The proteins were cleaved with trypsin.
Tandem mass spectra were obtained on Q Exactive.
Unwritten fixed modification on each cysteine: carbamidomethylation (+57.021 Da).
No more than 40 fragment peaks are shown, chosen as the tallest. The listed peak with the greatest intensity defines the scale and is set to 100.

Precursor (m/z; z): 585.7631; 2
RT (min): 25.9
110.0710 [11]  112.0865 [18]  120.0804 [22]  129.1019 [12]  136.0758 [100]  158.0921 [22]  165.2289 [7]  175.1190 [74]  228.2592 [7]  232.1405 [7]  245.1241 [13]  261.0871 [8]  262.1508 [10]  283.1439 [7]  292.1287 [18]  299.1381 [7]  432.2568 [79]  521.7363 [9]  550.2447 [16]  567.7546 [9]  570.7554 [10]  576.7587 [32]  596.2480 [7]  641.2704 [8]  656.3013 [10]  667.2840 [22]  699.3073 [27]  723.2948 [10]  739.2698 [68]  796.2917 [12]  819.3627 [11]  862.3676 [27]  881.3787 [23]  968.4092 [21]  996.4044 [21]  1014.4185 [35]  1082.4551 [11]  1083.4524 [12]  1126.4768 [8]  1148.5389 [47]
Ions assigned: y(1) +R (175.1190), y(2) +S (262.1508), y(4) +GI (432.2568), y(8)++ (521.7363), y(9)++ +G (550.2447), b(3) +AGY (292.1287), b(6) +YFD(+21.98) (739.2698), b(7) +G (796.2917), b(9) +IS (996.4044), y(1)-NH3 (158.0921), y(2)-NH3 (245.1241), y(6)-NH3 (699.3073), y(7)-NH3 (862.3676), y(9)-NH3 (1082.4551), a(9) (968.4092), p-H2O++ (576.7587), R-NH3 immonium (112.0865), F immonium (120.0804), Y immonium (136.0758), y(9)-NH3 13C (1083.4524)
Interpretation: AGYYFDGISR with a sodium ion in place of a proton (+21.982 Da) (unlocalised)
How sure: good
Other possibilities: nothing close
Observed mass: 1169.512 Da